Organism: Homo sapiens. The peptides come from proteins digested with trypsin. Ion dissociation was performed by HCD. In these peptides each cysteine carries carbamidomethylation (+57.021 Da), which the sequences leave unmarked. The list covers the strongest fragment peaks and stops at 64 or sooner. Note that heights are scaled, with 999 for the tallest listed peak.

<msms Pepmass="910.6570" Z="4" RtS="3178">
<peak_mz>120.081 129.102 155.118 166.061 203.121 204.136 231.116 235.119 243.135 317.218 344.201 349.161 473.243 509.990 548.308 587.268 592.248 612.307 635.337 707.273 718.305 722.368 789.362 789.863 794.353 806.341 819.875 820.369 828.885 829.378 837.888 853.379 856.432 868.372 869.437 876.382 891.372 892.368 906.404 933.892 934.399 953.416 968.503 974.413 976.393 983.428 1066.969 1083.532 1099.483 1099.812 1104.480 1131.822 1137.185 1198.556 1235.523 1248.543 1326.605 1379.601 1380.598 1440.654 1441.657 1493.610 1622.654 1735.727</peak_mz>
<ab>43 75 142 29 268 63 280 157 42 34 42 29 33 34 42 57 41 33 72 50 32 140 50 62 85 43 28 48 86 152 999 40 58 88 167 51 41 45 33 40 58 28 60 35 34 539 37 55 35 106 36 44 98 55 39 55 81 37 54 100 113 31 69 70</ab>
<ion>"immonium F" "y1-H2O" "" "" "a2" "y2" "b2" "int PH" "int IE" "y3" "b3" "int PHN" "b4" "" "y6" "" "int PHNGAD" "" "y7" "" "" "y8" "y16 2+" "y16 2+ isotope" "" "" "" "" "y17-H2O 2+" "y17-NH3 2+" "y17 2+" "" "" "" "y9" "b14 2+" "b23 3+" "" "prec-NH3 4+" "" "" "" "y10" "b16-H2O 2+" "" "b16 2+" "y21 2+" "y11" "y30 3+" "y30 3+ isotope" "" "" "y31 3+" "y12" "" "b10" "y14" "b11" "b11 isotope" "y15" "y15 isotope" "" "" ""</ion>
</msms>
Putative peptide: VMIEEEMKEEMKEDVDPHNGADDVFSSSGSLGK, probability 99%
Chemical formula: C151H239N39O59S3
Monoisotopic mass: 3638.6062 Da
Precursor mass error: -2.0 ppm
Matched intensity: 78%
Backbone bonds with an ion: 20 of 32
Protein: MRG/MORF4L-binding protein (MRGBP, Q9NV56)
Protein positions: 120-152
Protein's organism: Homo sapiens
Observed mass: 3638.599 Da
Order not fixed by the main ion series: V1-M2, E5-E10, E13-D14, V15-D16, G20-A21, S28-S30, G32-K33